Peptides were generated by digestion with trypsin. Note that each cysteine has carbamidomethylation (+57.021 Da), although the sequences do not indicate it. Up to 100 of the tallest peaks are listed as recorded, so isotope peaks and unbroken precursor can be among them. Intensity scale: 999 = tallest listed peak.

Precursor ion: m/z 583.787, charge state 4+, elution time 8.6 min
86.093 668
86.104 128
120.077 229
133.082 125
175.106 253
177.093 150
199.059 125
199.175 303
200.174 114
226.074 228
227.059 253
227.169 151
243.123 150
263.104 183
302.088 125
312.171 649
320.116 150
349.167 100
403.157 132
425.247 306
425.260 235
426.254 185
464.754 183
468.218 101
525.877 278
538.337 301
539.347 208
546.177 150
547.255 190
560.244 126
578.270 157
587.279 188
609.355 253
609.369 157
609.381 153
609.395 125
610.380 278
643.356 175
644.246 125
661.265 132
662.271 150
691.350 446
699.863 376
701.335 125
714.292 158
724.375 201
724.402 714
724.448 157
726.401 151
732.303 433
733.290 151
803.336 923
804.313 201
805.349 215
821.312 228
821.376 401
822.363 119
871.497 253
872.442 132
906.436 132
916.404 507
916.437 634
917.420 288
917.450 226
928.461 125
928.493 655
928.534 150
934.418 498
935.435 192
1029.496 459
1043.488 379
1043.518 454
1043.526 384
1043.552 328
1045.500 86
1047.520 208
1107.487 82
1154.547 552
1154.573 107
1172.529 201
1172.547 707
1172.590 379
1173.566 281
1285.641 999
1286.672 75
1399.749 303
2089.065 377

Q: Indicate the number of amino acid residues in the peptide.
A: It has 21 residues.

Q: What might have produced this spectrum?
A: ENPNHSAAILLEDGFDALLHR (confidence 99%)

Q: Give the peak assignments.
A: 86.093: immonium L/I, 312.171: y2, 425.260: y3, 464.754: y8^2, 538.337: y4, 578.270: y10-NH3^2, 609.381: y5, 661.265: b6-H2O, 691.350: y12-NH3^2, 699.863: y12^2, 724.402: y6, 732.303: b7-H2O, 733.290: b7-NH3, 803.336: b8-H2O, 804.313: b8-NH3, 906.436: a9, 916.437: b9-H2O, 917.420: b9-NH3, 928.493: y8, 934.418: b9, 1029.496: b10-H2O, 1043.526: y9, 1047.520: b10, 1154.547: y10-H2O, 1172.590: y10, 1285.641: y11, 2089.065: y19

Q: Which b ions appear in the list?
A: b9 and b10.

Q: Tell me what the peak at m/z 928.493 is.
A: m/z: 928.493 | Ion: y8 | Description: the last 8 residues (GFDALLHR), charge 1+